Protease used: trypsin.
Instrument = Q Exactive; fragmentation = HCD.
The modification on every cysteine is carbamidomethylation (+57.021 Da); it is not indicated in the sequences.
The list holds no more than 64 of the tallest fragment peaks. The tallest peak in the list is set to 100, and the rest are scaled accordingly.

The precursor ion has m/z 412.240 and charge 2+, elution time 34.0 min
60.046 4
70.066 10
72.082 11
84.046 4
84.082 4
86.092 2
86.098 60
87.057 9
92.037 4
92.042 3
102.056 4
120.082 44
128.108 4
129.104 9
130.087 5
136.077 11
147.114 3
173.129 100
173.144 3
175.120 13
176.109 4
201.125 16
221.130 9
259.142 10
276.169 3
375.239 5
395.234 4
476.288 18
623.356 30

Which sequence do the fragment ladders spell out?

The precursor, m/z 412.240 with charge state 2+, has neutral mass 822.465 Da.

Starting from water plus a proton (19.018), the y series reads from the C-terminus:
y1 175.120: +156.102 = R
y2 276.169: +101.049 = T
y3 375.239: +99.070 = V
y4 476.288: +101.049 = T
y5 623.356: +147.068 = F
From the last y ion to the whole peptide (MH+): 200.12 = a gap (could be L/I + S, or T + V, in either order)

Putting the steps together: (200.12 Da)FTVTR. This is not a full sequence.

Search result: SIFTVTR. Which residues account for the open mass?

- SI: calculated 200.116, observed 200.12
Total: 822.460 Da calculated, 822.465 Da from the precursor.

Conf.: 0.98
Matched peaks:
173.129 → a2
86.098 → imm(L/I)
120.082 → imm(F)
623.356 → y5
476.288 → y4
201.125 → b2
175.120 → y1
72.082 → imm(V)
259.142 → y2-NH3
375.239 → y3
60.046 → a1
276.169 → y2